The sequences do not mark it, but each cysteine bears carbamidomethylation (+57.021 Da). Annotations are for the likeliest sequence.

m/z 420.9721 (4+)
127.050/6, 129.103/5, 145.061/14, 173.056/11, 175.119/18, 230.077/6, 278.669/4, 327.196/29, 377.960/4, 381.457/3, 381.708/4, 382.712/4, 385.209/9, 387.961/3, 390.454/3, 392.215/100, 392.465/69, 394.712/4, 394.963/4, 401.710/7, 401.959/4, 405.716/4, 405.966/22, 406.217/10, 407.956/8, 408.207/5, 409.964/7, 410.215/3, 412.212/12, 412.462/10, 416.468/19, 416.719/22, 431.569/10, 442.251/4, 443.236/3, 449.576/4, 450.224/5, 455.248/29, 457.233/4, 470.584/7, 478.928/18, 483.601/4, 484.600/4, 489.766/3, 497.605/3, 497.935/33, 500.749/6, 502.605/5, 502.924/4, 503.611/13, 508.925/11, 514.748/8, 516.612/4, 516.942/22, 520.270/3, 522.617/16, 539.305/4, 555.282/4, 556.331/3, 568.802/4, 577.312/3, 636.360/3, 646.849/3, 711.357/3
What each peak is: 175.12 is y1 +R, 556.33 is y5, 278.67 is y5 2+, 327.20 is y6 2+ +P, 577.31 is y11 2+, 385.21 is y11 3+, 484.60 is y14 3+ +AAR, 503.61 is y15 3+ +G, 377.96 is y15 4+, 522.62 is y16 3+ +G, 392.22 is y16 4+, 173.06 is b2 +DG, 230.08 is b3 +G, 450.22 is b10 2+, 514.75 is b11 2+ +E, 408.21 is b13 3+ +PP, 502.92 is b16 3+ +GAR, 442.25 is y4-NH3, 539.31 is y5-NH3, 636.36 is y6-NH3, 382.71 is y7-H2O 2+, 489.77 is y9-NH3 2+, 568.80 is y11-NH3 2+, 646.85 is y12-NH3 2+, 145.06 is a2, 416.47 is prec-H2O 4+, 416.72 is prec-NH3 4+, 392.47 is y16 4+ iso1
Call: DGGAARGTGREPPGARR
Estimated probability: 99%
Calculated monoisotopic mass: 1679.8564 Da; Matched intensity: 57%; Bonds covered: 9 of 16; Species: Trichoplusia ni; Precursor neutral mass: 1679.859 Da; Residues the ladder does not order: A4-R6, G7-R10, G14-R16

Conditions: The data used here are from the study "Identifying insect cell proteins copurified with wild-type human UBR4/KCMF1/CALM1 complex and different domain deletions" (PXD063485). The sample was obtained from Trichoplusia ni. Sample conditions: strain: High Five cells; material: purified recombinant human UBR4/KCMF1/CALM1 complex with copurified insect proteins; extract: HisTrap affinity and size-exclusion purification. Protease used: Asp-N. MS instrument: Orbitrap Exploris 480 | fragmentation: HCD.